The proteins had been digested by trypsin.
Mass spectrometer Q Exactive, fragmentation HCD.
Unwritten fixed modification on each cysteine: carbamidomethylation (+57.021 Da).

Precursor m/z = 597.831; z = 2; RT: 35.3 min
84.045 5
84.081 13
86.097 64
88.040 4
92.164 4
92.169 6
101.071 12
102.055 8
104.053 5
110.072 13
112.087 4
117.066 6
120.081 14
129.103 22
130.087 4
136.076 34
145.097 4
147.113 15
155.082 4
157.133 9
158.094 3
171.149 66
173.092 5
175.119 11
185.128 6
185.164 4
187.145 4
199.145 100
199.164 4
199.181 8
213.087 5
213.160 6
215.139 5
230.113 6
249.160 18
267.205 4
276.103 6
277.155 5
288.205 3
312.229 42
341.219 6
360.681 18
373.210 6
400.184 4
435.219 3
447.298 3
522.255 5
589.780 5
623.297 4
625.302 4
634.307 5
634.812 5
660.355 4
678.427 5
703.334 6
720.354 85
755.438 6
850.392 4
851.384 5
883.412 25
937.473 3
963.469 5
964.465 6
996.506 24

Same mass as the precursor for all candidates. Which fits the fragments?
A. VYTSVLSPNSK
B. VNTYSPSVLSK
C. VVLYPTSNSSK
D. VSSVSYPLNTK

C, which is VVLYPTSNSSK.

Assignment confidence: 0.90
Fragment ions: {"84.081": "immonium K-NH3", "86.097": "immonium L/I", "129.103": "y1-H2O", "130.087": "y1-NH3", "136.076": "immonium Y", "147.113": "y1", "171.149": "a2", "185.164": "int VL-CO", "199.145": "b2", "213.160": "int VL", "249.160": "int LY-CO", "277.155": "int LY", "312.229": "b3", "360.681": "y7^2", "400.184": "int PTSN", "435.219": "y4", "522.255": "y5", "623.297": "y6", "703.334": "y7-NH3", "720.354": "y7", "883.412": "y8", "996.506": "y9"}